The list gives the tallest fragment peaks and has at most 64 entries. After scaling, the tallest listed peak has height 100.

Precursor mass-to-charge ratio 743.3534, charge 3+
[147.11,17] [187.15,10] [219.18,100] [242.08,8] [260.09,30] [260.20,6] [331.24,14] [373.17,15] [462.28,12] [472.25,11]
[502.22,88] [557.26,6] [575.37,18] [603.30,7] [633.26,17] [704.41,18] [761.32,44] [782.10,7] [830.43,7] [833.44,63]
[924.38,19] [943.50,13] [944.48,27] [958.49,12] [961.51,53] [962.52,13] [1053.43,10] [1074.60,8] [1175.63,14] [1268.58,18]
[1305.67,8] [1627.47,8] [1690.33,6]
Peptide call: [+57.0215]-SDLEMQYETLQEELMALK (confidence 75%)
Observed mass: 2227.038 Da
Peaks accounted for: 147.11 [y1]; 242.08 [b2-H2O]; 260.09 [b2]; 260.20 [y2]; 331.24 [y3]; 373.17 [b3]; 462.28 [y4]; 472.25 [y8-H2O 2+]; 502.22 [b4]; 575.37 [y5]; 633.26 [b5]; 704.41 [y6]; 761.32 [b6]; 833.44 [y7]; 924.38 [b7]; 943.50 [y8-H2O]; 944.48 [y8-NH3]; 961.51 [y8]; 1053.43 [b8]; 1074.60 [y9]; 1175.63 [y10]

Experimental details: In terms of species, the sample is from Homo sapiens. Conditions of this sample: material: laser-microdissected glomeruli (FFPE kidney biopsy); clinical group: dense deposit disease. The proteins underwent trypsin digestion.